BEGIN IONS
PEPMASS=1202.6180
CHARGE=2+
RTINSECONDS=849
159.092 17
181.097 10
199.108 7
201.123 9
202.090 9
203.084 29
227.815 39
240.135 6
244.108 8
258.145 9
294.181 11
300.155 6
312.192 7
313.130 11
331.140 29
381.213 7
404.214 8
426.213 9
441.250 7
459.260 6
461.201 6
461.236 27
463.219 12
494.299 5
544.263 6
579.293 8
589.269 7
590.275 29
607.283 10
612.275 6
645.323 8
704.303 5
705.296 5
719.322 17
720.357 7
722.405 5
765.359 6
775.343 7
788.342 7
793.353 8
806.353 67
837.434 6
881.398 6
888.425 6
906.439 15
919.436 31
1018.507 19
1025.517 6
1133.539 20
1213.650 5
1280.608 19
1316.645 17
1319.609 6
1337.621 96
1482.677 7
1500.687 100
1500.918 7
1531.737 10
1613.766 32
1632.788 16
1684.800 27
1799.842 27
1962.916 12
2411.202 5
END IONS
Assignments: y2 +FK (294.181), y6 (722.405), y7 +D (837.434), y9 +ST (1025.517), y12 +GYA (1316.645), y15 +GSA (1531.737), y16 +T (1632.788), b4 (459.260), b4-H2O (441.250)
Top candidate: LFPTISLTGSAGYASTDLSDLFK
Posterior probability: 90%
Modifications: none | Chemical formula: C110H170N24O36 | Calculated mass: 2403.2210 Da | Mass error: +0.2 ppm | Matched intensity: 8% | Bond coverage: 8 of 22 | Measured neutral mass: 2403.221 Da | Order not shown by the fragments: L1-T4, I5-L7, G9-A11, G12-A14, S15-T16, L18-L21, F22-K23
Likely co-fragmented peptide: WGSLYDALYGFDVISEEGGAEK (2+), giving b2 (244.108), b3 (331.140), y4 (404.214), y5 (461.236), y6 (590.275), y7 (719.322), b7 (793.353), y8 (806.353), b8 (906.439), y9 (919.436), y10 (1018.507), y11 (1133.539), y12 (1280.608), y13 (1337.621), y14 (1500.687), y15 (1613.766), y16 (1684.800), y17 (1799.842)

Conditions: The sample was digested using trypsin. Instrument of acquisition: Orbitrap Exploris 240.